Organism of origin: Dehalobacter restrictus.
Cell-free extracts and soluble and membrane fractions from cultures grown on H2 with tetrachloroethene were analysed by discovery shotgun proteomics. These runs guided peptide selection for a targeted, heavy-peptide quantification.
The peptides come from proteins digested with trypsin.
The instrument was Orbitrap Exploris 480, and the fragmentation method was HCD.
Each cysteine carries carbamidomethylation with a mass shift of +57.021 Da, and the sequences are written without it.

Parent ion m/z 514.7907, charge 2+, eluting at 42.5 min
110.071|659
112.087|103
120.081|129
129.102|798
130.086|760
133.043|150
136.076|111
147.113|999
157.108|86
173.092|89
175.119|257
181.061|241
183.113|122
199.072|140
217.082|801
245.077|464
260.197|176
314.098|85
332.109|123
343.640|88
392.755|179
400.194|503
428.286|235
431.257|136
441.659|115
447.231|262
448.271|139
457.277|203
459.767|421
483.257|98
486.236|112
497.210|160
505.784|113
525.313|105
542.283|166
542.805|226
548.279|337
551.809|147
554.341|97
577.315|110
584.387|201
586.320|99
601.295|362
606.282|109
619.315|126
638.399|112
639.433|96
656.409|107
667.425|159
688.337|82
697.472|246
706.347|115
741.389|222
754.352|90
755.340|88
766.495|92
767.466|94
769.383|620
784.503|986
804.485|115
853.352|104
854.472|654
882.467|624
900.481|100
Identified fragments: 147.11 -> y1, 260.20 -> y2, 428.29 -> y4, 584.39 -> y5, 697.47 -> y6, 784.50 -> y7, 392.76 -> y7^2, 457.28 -> y8^2, 245.08 -> b2, 332.11 -> b3, 601.30 -> b5, 769.38 -> b7, 882.47 -> b8, 129.10 -> y1-H2O, 130.09 -> y1-NH3, 766.50 -> y7-H2O, 448.27 -> y8-H2O^2, 314.10 -> b3-H2O, 217.08 -> a2, 741.39 -> a7, 854.47 -> a8, 505.78 -> precursor-H2O^2, 112.09 -> imm(R-NH3)
Sequences that fit:
1. DESLRPALK	99%
Calculated mass: 1027.5662 Da; Precursor mass error: +0.6 ppm; Share of listed intensity explained: 58%; Bond coverage: 7 of 8; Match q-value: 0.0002; From protein: Small ribosomal subunit protein uS9 (rpsI, A0A857DEI6); Residues: 92-100; Organism: Dehalobacter restrictus; Observed mass: 1027.567 Da; Residues the ladder does not order: P6-A7